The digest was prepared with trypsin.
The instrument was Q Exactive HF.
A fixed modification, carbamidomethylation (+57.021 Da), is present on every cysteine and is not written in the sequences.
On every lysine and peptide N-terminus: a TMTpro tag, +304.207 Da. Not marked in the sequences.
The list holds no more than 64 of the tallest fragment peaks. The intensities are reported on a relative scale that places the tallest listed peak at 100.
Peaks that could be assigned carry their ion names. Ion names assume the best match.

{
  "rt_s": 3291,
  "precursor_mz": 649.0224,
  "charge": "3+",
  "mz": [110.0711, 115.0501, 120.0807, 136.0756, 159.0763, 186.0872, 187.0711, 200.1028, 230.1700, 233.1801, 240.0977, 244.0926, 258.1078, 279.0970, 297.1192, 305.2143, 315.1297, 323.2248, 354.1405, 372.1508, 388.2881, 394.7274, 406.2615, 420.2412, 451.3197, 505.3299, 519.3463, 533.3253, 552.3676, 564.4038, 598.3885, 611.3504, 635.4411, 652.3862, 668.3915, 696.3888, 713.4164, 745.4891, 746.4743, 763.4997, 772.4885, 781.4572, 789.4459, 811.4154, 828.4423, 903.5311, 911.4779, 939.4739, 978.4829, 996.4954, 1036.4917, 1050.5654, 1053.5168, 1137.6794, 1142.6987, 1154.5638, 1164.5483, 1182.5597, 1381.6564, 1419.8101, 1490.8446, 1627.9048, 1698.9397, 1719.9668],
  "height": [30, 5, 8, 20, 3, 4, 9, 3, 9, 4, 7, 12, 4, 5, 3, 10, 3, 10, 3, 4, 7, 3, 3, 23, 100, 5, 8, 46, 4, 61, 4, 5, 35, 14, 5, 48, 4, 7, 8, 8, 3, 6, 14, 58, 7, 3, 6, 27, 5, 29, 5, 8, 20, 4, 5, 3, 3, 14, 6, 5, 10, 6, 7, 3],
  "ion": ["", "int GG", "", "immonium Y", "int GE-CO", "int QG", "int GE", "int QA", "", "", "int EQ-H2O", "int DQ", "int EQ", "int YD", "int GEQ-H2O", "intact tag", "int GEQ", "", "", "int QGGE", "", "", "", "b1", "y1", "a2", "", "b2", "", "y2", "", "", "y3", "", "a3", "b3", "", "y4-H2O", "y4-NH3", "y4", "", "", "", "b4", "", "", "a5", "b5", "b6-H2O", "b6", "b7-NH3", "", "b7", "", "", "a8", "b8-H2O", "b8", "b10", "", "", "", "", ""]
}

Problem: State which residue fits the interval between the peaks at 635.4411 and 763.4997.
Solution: The spacing comes out at 128.0586. That corresponds to glutamine (Q), residue mass 128.0586.

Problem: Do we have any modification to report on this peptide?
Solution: No, none to report.

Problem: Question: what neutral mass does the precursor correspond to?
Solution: From (m/z − 1.00728) × 3 we get 1944.045 Da.

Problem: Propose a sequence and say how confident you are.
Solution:
#1 DIYDQGGEQAIK (99%)

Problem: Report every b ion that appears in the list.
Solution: b1, b2, b3, b4, b5, b6, b7, b8 and b10.

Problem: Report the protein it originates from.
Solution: DnaJ (Hsp40) homolog, subfamily A, member 4 (Dnaja4, Q4QR73), residues 220 to 231.